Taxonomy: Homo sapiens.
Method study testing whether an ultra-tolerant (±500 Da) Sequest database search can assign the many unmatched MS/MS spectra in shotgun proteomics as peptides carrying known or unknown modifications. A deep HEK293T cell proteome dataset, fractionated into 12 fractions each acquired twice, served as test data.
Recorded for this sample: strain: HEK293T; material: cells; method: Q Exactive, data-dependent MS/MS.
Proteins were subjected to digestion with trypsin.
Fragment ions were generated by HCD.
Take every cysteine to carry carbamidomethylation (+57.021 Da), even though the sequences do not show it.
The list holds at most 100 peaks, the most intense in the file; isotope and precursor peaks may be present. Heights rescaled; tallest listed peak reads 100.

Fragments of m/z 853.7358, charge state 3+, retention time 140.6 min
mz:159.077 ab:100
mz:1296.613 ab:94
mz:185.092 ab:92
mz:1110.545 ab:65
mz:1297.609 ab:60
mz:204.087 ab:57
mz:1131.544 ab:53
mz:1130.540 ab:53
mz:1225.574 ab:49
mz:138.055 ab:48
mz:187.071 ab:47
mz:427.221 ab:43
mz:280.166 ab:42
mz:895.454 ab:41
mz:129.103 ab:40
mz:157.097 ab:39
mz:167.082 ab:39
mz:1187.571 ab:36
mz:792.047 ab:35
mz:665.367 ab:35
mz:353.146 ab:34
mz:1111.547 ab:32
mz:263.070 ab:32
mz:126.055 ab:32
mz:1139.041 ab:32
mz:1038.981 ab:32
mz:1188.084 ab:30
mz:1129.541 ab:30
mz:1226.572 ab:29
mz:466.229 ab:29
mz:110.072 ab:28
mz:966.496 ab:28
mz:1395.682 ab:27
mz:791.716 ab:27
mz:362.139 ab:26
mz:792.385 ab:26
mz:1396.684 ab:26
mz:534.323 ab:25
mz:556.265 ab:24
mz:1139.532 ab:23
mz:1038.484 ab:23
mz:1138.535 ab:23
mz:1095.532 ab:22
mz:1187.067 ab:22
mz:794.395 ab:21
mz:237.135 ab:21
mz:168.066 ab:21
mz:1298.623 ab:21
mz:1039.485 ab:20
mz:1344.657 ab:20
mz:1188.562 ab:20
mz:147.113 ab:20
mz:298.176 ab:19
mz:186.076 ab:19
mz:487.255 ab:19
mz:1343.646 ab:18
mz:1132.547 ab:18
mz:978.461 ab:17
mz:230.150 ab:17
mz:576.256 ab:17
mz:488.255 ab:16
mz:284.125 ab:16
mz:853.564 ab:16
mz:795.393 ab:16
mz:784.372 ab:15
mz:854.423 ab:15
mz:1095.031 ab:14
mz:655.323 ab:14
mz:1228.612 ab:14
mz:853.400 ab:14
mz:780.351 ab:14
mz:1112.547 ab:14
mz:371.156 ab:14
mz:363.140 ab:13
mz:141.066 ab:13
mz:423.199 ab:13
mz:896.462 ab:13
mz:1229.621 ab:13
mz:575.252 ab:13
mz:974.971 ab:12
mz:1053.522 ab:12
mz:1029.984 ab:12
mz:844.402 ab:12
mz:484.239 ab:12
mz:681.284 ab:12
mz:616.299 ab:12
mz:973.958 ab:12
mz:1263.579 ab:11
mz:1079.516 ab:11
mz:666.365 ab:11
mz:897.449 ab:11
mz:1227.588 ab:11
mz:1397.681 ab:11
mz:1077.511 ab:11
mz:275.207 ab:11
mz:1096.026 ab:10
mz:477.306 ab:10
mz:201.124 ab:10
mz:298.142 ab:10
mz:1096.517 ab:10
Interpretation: DAPSLEEVEGHVADGSATEMGTTKK 0.99
Modified residues: none
Share of listed intensity explained: 70%
Species: Homo sapiens
Observed mass: 2558.186 Da
Fragment assignments: 110.072 imm H, 129.103 y1-H2O, 147.113 y1, 157.097 internal PS-CO, 159.077 a2, 167.082 internal PS-H2O, 185.092 internal PS, 187.071 b2, 201.124 internal SL, 230.150 y4-H2O++, 237.135 internal HV, 275.207 y2, 280.166 internal PSL-H2O, 284.125 b3, 298.176 internal PSL, 353.146 b4-H2O, 362.139 internal TEM, 363.140 internal TEM isotope, 371.156 b4, 423.199 internal VEGH, 427.221 internal PSLE, 466.229 b5-H2O, 477.306 y4, 484.239 b5, 534.323 y5, 556.265 internal PSLEE, 665.367 y6, 666.365 y6 isotope, 791.716 y23+++, 792.047 y23+++ isotope, 792.385 y23+++ 2nd isotope, 794.395 y7, 795.393 y7 isotope, 895.454 y8, 896.462 y8 isotope, 966.496 y9, 973.958 y19++, 1029.984 y20-NH3++, 1038.484 y20++, 1038.981 y20++ isotope, 1039.485 y20++ 2nd isotope, 1053.522 y10, 1095.031 y21++, 1095.532 y21++ isotope, 1096.026 y21++ 2nd isotope, 1110.545 y11, 1111.547 y11 isotope, 1112.547 y11 2nd isotope, 1129.541 y22-H2O++, 1138.535 y22++, 1139.041 y22++ isotope, 1187.067 y23++, 1187.571 y23++ isotope, 1225.574 y12, 1226.572 y12 isotope, 1263.579 b12, 1296.613 y13, 1297.609 y13 isotope, 1298.623 y13 2nd isotope, 1395.682 y14, 1396.684 y14 isotope, 1397.681 y14 2nd isotope